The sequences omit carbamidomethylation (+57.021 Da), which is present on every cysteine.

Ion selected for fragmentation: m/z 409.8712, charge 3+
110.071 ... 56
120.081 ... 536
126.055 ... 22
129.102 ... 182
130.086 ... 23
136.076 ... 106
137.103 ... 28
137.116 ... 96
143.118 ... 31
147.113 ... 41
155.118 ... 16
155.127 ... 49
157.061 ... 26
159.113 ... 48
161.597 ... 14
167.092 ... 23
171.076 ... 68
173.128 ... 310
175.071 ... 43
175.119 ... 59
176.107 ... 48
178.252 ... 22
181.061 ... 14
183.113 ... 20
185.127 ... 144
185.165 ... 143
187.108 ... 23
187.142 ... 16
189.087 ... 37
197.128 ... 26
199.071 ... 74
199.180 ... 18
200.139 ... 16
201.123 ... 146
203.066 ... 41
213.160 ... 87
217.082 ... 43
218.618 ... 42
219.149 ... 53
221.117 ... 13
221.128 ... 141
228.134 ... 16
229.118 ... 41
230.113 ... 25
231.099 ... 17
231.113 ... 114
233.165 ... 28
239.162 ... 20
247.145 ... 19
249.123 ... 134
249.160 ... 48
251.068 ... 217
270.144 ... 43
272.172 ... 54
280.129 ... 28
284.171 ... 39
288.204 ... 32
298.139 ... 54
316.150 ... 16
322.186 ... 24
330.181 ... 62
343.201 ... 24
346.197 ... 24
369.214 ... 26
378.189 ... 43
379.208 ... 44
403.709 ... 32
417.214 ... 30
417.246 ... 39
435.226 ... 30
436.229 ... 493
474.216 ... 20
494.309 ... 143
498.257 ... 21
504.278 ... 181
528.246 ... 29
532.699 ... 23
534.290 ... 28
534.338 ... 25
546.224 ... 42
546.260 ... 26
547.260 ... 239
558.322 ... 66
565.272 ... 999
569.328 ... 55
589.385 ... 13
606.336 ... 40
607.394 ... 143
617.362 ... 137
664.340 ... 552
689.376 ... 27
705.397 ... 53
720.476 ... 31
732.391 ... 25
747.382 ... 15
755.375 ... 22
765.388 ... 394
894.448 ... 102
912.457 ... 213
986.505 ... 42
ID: ESVFTVEGGHR(+10), probability 0.99
Modified residues: a heavy SILAC label on R11 | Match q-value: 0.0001 | Observed mass: 1226.592 Da | Order taken from the database: E1-S2
Fragment assignments:
  110.07 imm. H
  120.08 imm. F
  159.11 internal SV-CO
  161.60 y2 2+
  173.13 internal TV-CO
  183.11 internal TV-H2O
  185.13 y1
  187.11 internal SV
  189.09 a2
  199.07 b2-H2O
  201.12 internal TV
  217.08 b2
  218.62 y4 2+
  219.15 internal VF-CO
  221.13 internal FT-CO
  229.12 internal VE
  231.11 internal FT-H2O
  247.15 internal VF
  249.12 internal FT
  298.14 b3-H2O
  316.15 b3
  322.19 y2
  379.21 y3
  435.23 internal SVFT
  436.23 y4
  546.26 b5-H2O
  547.26 y5-H2O
  565.27 y5
  664.34 y6
  747.38 y7-H2O
  765.39 y7
  894.45 y8-H2O
  912.46 y8

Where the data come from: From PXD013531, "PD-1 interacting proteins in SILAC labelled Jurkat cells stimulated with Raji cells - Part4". The biological source of the sample is Homo sapiens. Recorded for this sample: strain: Jurkat T cells with heavy-labelled Raji B cells; material: PD-1-OST affinity-purified complexes from cell lysate; extract: Strep-Tactin affinity purification. The enzyme used for digestion was trypsin. MS/MS acquired on Orbitrap Fusion Lumos. Where isotope peaks gave a fragment's charge, it was converted to its singly charged m/z.